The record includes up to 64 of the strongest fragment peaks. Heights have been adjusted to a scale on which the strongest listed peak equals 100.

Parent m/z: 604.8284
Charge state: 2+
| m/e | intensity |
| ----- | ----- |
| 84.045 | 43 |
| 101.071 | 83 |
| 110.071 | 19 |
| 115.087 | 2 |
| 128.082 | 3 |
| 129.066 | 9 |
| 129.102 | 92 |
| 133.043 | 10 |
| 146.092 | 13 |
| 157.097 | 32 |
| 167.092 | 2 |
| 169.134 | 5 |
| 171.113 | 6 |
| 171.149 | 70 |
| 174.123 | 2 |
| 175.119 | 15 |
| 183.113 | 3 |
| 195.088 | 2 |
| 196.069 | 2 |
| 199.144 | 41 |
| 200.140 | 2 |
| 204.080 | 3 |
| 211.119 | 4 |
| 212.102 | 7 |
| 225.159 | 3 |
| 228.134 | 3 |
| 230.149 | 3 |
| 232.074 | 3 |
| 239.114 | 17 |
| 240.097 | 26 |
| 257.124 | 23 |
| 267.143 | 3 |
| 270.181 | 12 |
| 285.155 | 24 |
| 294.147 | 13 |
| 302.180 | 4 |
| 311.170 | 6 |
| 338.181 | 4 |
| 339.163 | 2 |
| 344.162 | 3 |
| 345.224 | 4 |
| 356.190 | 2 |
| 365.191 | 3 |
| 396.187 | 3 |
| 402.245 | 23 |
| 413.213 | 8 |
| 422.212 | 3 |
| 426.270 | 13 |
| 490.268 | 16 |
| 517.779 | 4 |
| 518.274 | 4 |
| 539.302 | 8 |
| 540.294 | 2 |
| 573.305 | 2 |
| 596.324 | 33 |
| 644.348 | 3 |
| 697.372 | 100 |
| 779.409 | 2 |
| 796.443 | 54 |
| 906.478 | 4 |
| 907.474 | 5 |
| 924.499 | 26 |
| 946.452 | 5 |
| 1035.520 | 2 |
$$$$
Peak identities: y1 +R = 175.12 | y3 +GL = 345.22 | y4 +G = 402.25 | y5 +H = 539.30 | y6 +G = 596.32 | y7 +T = 697.37 | y8 +V = 796.44 | y9 +Q = 924.50 | b2 +GV = 157.10 | b3 +Q = 285.16 | b4 +Q = 413.21 | y8-NH3 = 779.41 | y9-NH3 = 907.47 | y10-NH3++ = 518.27 | b3-H2O = 267.14 | b4-NH3 = 396.19 | a2 = 129.10 | int GH-CO = 167.09 | int GL = 171.11 | int GH = 195.09 | int VQ-CO = 200.14 | int VQ = 228.13 | int QQ = 257.12 | int VQQ = 356.19 | int HGGL = 365.19 | Imm-Q-NH3 = 84.05 | Imm-Q = 101.07 | Imm-H = 110.07
ID: GVQQVTGHGGLR - 99%
PTMs: none
Monoisotopic mass: 1207.6422 Da
Intensity explained: 66%
From protein: NADH dehydrogenase [ubiquinone] 1 alpha subcomplex subunit 12 (Ndufa12, Q7TMF3)
Organism: Mus musculus
Observed mass: 1207.642 Da
Stretches of unproven order: G1-V2, G10-L11

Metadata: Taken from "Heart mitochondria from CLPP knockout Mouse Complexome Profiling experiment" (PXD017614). The material is from Mus musculus. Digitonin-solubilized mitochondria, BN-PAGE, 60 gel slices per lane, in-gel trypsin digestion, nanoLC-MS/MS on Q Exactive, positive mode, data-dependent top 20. Conditions of this sample: material: heart mitochondria; extract: digitonin, BN-PAGE gel slices. Digested with trypsin. Run on Q Exactive. Processing: isotope clusters collapsed and converted to charge 1; other peaks left as measured.